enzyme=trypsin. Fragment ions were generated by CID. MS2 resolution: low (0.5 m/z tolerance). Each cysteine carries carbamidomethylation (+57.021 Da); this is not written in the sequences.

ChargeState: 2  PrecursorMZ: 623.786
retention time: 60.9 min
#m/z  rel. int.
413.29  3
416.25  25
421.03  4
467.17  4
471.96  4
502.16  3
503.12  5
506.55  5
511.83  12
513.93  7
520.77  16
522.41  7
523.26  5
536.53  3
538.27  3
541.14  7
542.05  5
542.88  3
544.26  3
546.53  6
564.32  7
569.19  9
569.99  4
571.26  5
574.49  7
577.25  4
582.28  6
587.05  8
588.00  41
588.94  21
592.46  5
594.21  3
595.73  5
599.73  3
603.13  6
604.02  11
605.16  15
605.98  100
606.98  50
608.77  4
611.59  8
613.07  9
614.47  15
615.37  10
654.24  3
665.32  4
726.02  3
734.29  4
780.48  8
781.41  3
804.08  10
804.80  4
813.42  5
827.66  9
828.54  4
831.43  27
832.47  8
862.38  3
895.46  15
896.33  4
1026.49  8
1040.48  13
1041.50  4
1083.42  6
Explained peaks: 665.32 y5, 780.48 y6, 895.46 y7, 1026.49 y8, 467.17 b4, 582.28 b5, 564.32 b5-H2O, 781.41 y6 iso1, 896.33 y7 iso1
Peptide call: YGMDDYLEIK (0.90)
PTMs: none; Calculated monoisotopic mass: 1245.5587 Da; Intensity explained: 9%; Bond coverage: 4 of 9; Neutral mass: 1245.557 Da; Residues whose order the peaks leave open: Y1-G2, Y6-K10